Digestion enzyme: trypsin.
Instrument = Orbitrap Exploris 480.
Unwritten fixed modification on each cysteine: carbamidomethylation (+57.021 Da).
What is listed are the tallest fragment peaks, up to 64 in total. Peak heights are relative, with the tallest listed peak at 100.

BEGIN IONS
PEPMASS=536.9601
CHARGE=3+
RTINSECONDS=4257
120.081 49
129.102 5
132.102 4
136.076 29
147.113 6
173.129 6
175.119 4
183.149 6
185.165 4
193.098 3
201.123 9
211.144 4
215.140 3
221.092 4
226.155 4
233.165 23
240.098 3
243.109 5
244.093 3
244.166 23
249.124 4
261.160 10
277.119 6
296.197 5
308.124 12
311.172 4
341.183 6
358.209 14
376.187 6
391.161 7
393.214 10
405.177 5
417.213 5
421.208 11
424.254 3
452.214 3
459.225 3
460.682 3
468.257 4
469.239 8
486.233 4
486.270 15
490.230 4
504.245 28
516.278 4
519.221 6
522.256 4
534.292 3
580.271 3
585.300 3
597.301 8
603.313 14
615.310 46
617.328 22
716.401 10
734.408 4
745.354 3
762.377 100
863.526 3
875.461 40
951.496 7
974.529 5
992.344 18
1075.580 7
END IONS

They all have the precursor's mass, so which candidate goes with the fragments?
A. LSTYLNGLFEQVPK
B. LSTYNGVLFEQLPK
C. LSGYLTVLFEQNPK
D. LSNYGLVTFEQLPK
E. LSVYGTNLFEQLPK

Answer: C (LSGYLTVLFEQNPK). Count the b and y ions that match: 4 for A, 3 for B, 13 for C, 3 for D and 3 for E.

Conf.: confident, 99%
Explained peaks: 120.081 is immonium F, 129.102 is y1-H2O, 136.076 is immonium Y, 147.113 is y1, 173.129 is a2, 193.098 is internal GY-CO, 201.123 is b2, 215.140 is internal LT, 221.092 is internal GY, 226.155 is y2-H2O, 233.165 is internal LF-CO, 243.109 is internal QN, 244.166 is y2, 249.124 is internal FE-CO, 261.160 is internal LF, 277.119 is internal FE, 308.124 is internal SGY, 341.183 is y3-NH3, 358.209 is y3, 393.214 is a4, 405.177 is internal FEQ, 421.208 is b4, 468.257 is y4-H2O, 469.239 is y4-NH3, 486.270 is y4, 516.278 is b5-H2O, 519.221 is internal FEQN, 534.292 is b5, 597.301 is y5-H2O, 615.310 is y5, 617.328 is b6-H2O, 716.401 is b7-H2O, 734.408 is b7, 745.354 is y6-NH3, 762.377 is y6, 875.461 is y7, 974.529 is y8, 1075.580 is y9